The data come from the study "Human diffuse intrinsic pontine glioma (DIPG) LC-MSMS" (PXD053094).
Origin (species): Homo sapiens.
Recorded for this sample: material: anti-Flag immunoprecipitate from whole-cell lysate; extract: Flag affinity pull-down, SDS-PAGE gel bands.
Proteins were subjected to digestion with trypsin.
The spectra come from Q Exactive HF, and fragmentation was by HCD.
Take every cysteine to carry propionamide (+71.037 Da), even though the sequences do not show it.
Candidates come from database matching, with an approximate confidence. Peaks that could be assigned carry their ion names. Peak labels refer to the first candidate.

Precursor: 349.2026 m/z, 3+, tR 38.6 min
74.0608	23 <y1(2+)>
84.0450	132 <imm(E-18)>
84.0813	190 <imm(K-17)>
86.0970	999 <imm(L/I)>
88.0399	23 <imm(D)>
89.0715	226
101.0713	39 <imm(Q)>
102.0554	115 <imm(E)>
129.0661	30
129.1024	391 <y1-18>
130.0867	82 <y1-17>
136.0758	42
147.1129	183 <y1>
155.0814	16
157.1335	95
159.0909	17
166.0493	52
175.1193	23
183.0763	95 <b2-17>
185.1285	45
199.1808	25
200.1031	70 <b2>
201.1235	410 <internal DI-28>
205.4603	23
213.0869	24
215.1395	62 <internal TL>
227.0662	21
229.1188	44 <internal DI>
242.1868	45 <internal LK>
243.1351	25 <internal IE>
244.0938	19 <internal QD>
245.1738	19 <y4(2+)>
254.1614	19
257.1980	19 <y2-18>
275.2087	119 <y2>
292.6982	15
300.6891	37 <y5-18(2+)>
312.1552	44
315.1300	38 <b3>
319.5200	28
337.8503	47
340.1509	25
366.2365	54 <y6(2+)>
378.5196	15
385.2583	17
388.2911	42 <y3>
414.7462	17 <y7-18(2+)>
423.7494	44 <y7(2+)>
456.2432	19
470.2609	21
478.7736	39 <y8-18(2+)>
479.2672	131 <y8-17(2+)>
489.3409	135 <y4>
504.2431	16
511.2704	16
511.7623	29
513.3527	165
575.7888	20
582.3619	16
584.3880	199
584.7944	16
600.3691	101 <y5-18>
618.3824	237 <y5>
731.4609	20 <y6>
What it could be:
1. AQDIETLKK (prob. 99%)
Theoretical neutral mass: 1044.5815 Da
Matched intensity: 75%
Backbone bonds with an ion: 7 of 8
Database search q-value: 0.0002
Taxon: Homo sapiens